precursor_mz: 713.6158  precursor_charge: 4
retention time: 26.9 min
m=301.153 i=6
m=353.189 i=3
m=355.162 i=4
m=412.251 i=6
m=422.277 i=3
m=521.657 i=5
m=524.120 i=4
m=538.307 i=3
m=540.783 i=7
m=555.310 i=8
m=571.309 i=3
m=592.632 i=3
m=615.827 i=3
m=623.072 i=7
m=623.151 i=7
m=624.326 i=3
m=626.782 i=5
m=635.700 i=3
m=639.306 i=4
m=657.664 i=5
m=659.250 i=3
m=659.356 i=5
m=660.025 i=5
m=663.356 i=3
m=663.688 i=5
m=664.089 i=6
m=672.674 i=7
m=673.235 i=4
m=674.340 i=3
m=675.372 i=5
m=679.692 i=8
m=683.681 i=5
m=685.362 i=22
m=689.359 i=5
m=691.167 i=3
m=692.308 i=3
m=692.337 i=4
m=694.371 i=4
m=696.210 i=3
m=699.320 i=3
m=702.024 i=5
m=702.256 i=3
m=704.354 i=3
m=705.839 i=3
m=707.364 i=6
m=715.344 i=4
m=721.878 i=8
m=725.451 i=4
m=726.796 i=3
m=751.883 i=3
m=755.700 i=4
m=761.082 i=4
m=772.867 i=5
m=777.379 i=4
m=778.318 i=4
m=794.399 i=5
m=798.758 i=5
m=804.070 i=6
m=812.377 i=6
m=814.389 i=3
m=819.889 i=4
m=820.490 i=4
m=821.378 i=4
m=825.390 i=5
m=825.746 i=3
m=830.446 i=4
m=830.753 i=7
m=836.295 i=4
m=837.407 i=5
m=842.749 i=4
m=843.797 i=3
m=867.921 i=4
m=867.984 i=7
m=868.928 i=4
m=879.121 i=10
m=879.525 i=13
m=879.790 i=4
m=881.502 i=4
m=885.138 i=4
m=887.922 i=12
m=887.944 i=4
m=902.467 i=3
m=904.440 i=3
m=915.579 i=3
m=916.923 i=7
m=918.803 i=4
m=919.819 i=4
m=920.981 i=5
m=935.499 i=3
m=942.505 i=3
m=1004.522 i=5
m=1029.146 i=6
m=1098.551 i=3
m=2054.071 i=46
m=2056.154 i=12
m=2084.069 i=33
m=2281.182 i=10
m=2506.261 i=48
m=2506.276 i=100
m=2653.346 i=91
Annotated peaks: 725.451 [y6]; 879.525 [y8 +GP]; 555.310 [y10^2+ +ET]; 694.371 [y12^2+ +YD]; 751.883 [y13^2+ +D]; 2281.182 [y20]; 2506.261 [y22 +PQ]; 2653.346 [y23 +F]; 664.089 [y23^4+]; 685.362 [b6]; 675.372 [b12^2+]; 902.467 [b24^3+]; 942.505 [y17-H2O^2+]; 1098.551 [b20-H2O^2+]; 704.354 [int PQNQHV]
Top candidate: VVFPQNQHVTKADYDETGPSVVHRK
Match confidence: 90%
Modified residues: none
Molecular formula: C126H195N37O39
Monoisotopic mass: 2850.4413 Da
Share of listed intensity explained: 29%
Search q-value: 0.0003
Neutral mass: 2850.434 Da
Order not fixed by the main ion series: P4-Q5, Q7-A12, Y14-D15, E16-T17, G18-P19, S20-R24

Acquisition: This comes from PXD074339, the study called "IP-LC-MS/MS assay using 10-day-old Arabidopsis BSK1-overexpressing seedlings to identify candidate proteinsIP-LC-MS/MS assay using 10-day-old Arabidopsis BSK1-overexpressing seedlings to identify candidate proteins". This one is from Arabidopsis thaliana. The sample: material: seedlings; time: 10 days; extract: anti-GFP immunoprecipitation. The peptides come from proteins digested with trypsin. Acquisition details: instrument timsTOF Pro, fragmentation CID.